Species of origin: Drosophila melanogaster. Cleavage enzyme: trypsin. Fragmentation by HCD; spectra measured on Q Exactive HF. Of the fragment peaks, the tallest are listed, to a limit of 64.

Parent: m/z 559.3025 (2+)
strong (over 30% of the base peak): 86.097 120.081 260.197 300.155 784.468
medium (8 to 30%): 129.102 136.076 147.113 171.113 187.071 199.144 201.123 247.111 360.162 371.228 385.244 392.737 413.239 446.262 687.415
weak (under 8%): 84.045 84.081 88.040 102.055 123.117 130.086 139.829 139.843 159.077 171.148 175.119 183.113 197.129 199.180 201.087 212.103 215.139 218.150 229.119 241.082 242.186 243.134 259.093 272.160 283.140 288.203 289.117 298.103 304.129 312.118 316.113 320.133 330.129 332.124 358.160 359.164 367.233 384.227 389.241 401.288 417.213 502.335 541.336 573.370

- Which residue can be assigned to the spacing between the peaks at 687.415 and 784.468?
  The residue mass of proline (P) is 97.053, which matches the gap of 97.053.

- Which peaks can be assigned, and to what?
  [(86.097, "L/I immonium"), (120.081, "F immonium"), (784.468, "y7"), (392.737, "y7(2+)"), (187.071, "b2"), (687.415, "y6"), (573.370, "y5"), (159.077, "a2"), (175.119, "y1"), (502.335, "y4"), (401.288, "y3"), (283.140, "PNA internal"), (384.227, "y7-17(2+)"), (88.040, "a1"), (288.203, "y2")]

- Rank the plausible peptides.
  DAFPNATIIR (0.99)

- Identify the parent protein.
  NADH dehydrogenase [ubiquinone] 1 alpha subcomplex subunit 9, mitochondrial (CG6020-RA, A0A024E3A5), residues 210 to 219 (other genes whose proteins hold it: 2).